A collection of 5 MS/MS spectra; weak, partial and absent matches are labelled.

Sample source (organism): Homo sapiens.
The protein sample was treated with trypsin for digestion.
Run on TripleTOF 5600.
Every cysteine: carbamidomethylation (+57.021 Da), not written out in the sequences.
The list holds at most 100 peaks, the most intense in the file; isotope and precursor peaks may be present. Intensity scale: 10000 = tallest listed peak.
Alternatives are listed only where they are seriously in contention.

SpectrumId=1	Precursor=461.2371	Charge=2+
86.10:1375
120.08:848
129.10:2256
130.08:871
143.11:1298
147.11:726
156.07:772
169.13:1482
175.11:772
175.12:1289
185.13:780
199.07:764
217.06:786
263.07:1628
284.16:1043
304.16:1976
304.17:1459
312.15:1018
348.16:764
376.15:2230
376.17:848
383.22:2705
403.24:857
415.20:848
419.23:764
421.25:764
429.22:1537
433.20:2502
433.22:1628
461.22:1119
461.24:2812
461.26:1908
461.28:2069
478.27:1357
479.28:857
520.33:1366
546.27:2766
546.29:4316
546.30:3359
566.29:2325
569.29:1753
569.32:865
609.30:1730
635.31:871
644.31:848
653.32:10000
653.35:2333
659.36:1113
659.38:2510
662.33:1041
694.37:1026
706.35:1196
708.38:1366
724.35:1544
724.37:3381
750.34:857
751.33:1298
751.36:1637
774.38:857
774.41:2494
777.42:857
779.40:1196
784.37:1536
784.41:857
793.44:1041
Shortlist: unidentified

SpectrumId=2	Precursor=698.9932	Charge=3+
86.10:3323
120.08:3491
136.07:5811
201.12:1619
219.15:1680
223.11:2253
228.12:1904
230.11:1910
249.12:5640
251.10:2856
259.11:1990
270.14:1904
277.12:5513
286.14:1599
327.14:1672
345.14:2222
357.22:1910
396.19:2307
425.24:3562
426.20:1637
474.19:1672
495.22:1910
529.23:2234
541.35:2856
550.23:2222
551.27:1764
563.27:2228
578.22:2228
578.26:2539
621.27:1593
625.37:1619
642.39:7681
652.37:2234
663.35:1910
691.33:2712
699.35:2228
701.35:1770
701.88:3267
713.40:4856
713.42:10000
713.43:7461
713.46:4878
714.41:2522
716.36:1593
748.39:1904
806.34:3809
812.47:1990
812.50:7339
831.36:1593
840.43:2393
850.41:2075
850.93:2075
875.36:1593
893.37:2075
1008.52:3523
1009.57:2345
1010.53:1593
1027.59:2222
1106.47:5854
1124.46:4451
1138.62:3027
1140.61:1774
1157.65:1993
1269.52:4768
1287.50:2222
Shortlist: {"GMM[Oxidation]IDEADEFVAGPQNKVK": 0.15, "GM[Oxidation]MIDEADEFVAGPQNKVK": 0.10}
Annotated peaks, taking the likeliest candidate: immonium L/I 86.10, immonium F 120.08, y6 2+ 357.22, y13 2+ 701.88, y6 713.43

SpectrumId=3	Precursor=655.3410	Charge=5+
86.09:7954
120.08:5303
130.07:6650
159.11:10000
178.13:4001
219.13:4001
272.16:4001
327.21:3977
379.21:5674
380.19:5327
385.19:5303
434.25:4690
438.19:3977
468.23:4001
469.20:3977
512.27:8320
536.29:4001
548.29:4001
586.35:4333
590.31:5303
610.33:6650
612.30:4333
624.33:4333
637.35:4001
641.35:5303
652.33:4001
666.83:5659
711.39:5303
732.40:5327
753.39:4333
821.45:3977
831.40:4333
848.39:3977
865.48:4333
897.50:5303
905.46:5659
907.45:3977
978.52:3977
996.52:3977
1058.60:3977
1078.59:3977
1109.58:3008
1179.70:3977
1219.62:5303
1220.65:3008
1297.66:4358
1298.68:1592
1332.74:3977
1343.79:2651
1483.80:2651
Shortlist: {"SVVFRPPNPWTMAIMNVLAELHQEHDLK": 0.60}
Annotated peaks: b11 2+ 641.35, b8 897.50, y17 2+ 996.52, y10 1219.62

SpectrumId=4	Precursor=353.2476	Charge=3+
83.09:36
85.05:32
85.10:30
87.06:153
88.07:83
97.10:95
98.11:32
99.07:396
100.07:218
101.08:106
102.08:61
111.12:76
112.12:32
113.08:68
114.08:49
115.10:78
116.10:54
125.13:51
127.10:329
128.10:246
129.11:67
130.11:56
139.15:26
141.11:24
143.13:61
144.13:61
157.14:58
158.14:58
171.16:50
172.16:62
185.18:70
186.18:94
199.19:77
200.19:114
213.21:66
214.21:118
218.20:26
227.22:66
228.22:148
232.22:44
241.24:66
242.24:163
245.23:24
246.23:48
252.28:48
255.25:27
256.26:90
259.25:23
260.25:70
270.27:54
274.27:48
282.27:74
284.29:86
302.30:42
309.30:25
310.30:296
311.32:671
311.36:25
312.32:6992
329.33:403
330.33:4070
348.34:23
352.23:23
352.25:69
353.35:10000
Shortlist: no reliable match

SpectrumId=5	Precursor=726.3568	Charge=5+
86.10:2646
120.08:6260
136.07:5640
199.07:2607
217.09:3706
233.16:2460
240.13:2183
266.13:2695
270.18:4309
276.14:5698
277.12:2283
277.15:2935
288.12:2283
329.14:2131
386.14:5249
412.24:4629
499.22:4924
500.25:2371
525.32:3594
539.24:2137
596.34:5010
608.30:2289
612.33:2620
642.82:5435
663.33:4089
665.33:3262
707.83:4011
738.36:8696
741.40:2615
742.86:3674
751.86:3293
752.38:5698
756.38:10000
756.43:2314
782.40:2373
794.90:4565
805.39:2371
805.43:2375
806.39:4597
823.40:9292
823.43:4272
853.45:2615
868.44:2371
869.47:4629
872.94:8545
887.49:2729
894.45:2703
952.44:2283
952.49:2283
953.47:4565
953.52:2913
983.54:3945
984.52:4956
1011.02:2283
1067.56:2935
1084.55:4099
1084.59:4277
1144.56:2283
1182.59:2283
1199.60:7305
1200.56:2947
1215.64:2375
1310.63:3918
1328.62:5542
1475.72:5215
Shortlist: no reliable match